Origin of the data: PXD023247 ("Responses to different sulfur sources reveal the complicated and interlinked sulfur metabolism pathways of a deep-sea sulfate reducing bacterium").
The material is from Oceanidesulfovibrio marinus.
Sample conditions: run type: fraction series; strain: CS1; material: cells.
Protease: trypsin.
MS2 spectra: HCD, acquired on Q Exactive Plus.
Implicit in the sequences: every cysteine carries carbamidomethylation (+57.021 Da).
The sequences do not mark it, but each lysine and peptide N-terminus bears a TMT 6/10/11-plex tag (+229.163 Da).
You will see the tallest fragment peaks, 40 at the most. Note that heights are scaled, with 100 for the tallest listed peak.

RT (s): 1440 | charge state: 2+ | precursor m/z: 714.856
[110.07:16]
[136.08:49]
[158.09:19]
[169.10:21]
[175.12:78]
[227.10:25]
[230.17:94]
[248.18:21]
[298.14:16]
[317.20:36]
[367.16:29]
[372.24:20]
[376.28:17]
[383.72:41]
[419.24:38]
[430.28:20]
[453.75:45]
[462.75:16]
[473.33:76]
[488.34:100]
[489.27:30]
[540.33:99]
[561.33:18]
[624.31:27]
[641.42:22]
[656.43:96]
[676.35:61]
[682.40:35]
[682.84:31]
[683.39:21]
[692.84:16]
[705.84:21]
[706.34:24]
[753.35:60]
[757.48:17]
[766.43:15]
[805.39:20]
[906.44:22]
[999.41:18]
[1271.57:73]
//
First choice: SIMDETYNAR
Chance of being right: 0.99
Modified residues: only the fixed ones
Theoretical neutral mass: 1427.6918 Da
Intensity explained: 37%
Cleavages seen: 7 of 9
Observed mass: 1427.697 Da
Termini: one end was not made by the enzyme
Order taken from the database: Y7-A9
Assignments:
| m/z | ion |
|---|---|
| 175.12 | y(1) +R |
| 624.31 | y(5) |
| 753.35 | y(6) +E |
| 317.20 | b(1) +S |
| 430.28 | b(2) +I |
| 561.33 | b(3) +M |
| 676.35 | b(4) +D |
| 805.39 | b(5) +E |
| 906.44 | b(6) +T |
| 158.09 | y(1)-NH3 |
| 705.84 | precursor-H2O^2 |
| 706.34 | precursor-NH3^2 |
| 136.08 | Imm-Y |
| 230.17 | intact tag |